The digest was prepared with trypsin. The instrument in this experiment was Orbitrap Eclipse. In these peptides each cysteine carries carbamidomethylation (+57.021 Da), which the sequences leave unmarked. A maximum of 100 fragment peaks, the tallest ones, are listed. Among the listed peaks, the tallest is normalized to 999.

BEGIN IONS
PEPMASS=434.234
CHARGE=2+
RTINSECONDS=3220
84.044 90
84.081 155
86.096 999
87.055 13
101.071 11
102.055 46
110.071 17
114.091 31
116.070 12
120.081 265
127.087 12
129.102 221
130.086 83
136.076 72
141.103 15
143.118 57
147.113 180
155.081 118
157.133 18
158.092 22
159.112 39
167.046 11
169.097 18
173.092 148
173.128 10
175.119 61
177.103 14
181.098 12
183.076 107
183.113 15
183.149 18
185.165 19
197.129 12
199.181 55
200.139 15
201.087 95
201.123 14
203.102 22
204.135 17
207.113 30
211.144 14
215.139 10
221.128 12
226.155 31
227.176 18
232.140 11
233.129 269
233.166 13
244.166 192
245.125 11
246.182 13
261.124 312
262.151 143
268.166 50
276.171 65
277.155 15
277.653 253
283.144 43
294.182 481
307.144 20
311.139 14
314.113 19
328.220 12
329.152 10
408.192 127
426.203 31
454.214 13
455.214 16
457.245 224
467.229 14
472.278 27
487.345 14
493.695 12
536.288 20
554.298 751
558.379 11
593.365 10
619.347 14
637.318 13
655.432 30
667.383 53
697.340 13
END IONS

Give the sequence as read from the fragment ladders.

Converting the precursor at m/z 434.234 (2+) to neutral mass gives 866.453 Da.

y series, read from the C-terminus, beginning at water plus a proton (19.018):
y1 147.113: +128.095 = K
y2 294.182: +147.069 = F
y3 457.245: +163.063 = Y
y4 554.298: +97.053 = P
y5 667.383: +113.085 = L/I
Remainder from the last y ion to MH+: 200.08 = a gap consistent with A + E

Result: {200.08}LPYFK, incomplete where a mass is shown. I and L are not distinguished.

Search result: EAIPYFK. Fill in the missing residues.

200.08: EA, 200.080 by calculation
The peptide's calculated mass is 866.454 Da.

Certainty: almost certain, 99%
Peak labels: imm. L/I (86.096), y4 (554.298), y2 (294.182), internal PY (261.124), internal PY-CO (233.129), imm. F (120.081), y4++ (277.653), y3 (457.245), y1-H2O (129.102), y1 (147.113), imm. K-NH3 (84.081), a2 (173.092), internal PYF (408.192), b2-H2O (183.076), b2 (201.087), imm. E-H2O (84.044), y1-NH3 (130.086), imm. Y (136.076), y2-H2O (276.171), y5 (667.383), a1 (102.055), internal YF-CO (283.144), y4-H2O (536.288), internal IP-CO (183.149), y2-NH3 (277.155), internal IP (211.144), internal YF (311.139)